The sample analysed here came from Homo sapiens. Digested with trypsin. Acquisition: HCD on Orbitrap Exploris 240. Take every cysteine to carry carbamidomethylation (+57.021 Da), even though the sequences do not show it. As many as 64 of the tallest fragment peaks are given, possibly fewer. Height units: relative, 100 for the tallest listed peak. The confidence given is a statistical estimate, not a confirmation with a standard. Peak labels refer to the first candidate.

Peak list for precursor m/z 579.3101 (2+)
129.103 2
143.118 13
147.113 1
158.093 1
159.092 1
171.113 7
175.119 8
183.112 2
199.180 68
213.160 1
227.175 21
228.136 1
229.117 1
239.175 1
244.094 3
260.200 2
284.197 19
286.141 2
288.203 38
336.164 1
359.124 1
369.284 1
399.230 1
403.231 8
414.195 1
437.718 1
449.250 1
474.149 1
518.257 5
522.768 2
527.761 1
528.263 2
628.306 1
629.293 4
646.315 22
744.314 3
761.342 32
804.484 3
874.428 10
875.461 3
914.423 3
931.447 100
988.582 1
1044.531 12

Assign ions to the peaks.
  175.119 y1
  288.203 y2
  403.231 y3
  518.257 y4
  646.315 y5
  761.342 y6
  874.428 y7
  437.718 y7^2
  931.447 y8
  1044.531 y9
  522.768 y9^2
  227.175 b2
  284.197 b3
  158.093 y1-NH3
  628.306 y5-H2O
  629.293 y5-NH3
  744.314 y6-NH3
  914.423 y8-NH3
  199.180 a2
  143.118 int. LG-CO
  171.113 int. LG
  229.117 int. LD
  244.094 int. DQ
  286.141 int. GLD
  414.195 int. GLDQ
  474.149 int. DQDD

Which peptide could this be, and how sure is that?
1. LLGLDQDDLR (very high)

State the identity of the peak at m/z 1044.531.
You are looking at y9 at m/z 1044.531, which corresponds to the last 9 residues (LGLDQDDLR), charge 1+.